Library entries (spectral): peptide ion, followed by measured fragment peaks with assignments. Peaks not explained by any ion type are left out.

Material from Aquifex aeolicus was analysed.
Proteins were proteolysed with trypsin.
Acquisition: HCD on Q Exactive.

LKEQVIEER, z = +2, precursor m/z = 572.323
MZ=175.119 intensity=13 ann=y1
MZ=242.186 intensity=11 ann=b2
MZ=258.109 intensity=20 ann=int(EQ)
MZ=304.163 intensity=11 ann=y2
MZ=371.229 intensity=7 ann=b3
MZ=507.269 intensity=9 ann=y8-NH3++
MZ=515.778 intensity=31 ann=y8++
MZ=546.289 intensity=16 ann=y4
MZ=645.360 intensity=24 ann=y5
MZ=773.416 intensity=23 ann=y6
MZ=902.459 intensity=100 ann=y7
Match probability: 99%

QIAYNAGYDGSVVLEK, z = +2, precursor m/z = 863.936
MZ=213.158 intensity=23 ann=int(VL)
MZ=214.154 intensity=100 ann=a2
MZ=215.138 intensity=32 ann=int(LE-CO)
MZ=242.150 intensity=61 ann=b2
MZ=243.134 intensity=41 ann=int(LE)
MZ=295.177 intensity=23 ann=b3-H2O
MZ=313.188 intensity=30 ann=b3
MZ=349.152 intensity=25 ann=int(AYN)
MZ=389.239 intensity=29 ann=y3
MZ=488.309 intensity=28 ann=y4
MZ=644.308 intensity=29 ann=b6-NH3
MZ=731.434 intensity=51 ann=y7
MZ=846.446 intensity=37 ann=y8
MZ=854.931 intensity=45 ann=precursor-H2O++
MZ=855.431 intensity=56 ann=precursor-NH3++
MZ=1009.521 intensity=37 ann=y9
MZ=1066.540 intensity=89 ann=y10
MZ=1137.583 intensity=76 ann=y11
MZ=1251.618 intensity=71 ann=y12
MZ=1414.699 intensity=56 ann=y13
MZ=1485.725 intensity=53 ann=y14
Match probability: 99%

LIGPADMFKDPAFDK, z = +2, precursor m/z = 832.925
MZ=199.180 intensity=65 ann=a2
MZ=226.119 intensity=13 ann=int(GPA)
MZ=227.176 intensity=22 ann=b2
MZ=262.139 intensity=25 ann=y2
MZ=284.124 intensity=13 ann=int(PAD)
MZ=341.146 intensity=18 ann=int(GPAD)
MZ=409.209 intensity=23 ann=y3
MZ=462.237 intensity=13 ann=y4-H2O
MZ=577.298 intensity=100 ann=y5
MZ=691.330 intensity=27 ann=y12++
MZ=719.837 intensity=84 ann=y13++
MZ=776.383 intensity=14 ann=y14++
MZ=820.415 intensity=13 ann=y7
MZ=967.490 intensity=23 ann=y8
MZ=1088.546 intensity=22 ann=b10
MZ=1098.535 intensity=18 ann=y9
MZ=1438.667 intensity=29 ann=y13
Match probability: 99%

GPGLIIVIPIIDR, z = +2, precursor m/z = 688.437
MZ=155.081 intensity=11 ann=b2
MZ=171.112 intensity=5 ann=int(GL)
MZ=175.119 intensity=21 ann=y1
MZ=183.149 intensity=5 ann=int(IP-CO)
MZ=185.165 intensity=4 ann=int(IV-CO)
MZ=199.180 intensity=4 ann=int(LI-CO)
MZ=211.144 intensity=4 ann=int(IP)
MZ=212.103 intensity=30 ann=b3
MZ=213.160 intensity=5 ann=int(IV)
MZ=227.175 intensity=4 ann=int(LI)
MZ=268.165 intensity=7 ann=int(PGL)
MZ=297.192 intensity=50 ann=a4
MZ=325.186 intensity=30 ann=b4
MZ=410.276 intensity=32 ann=a5
MZ=438.270 intensity=23 ann=b5
MZ=523.361 intensity=7 ann=a6
MZ=551.355 intensity=6 ann=b6
MZ=596.337 intensity=4 ann=y5-NH3
MZ=613.367 intensity=28 ann=y5
MZ=650.423 intensity=4 ann=b7
MZ=726.451 intensity=25 ann=y6
MZ=825.518 intensity=52 ann=y7
MZ=938.601 intensity=100 ann=y8
MZ=1051.686 intensity=62 ann=y9
MZ=1221.785 intensity=6 ann=y11
Match probability: 99%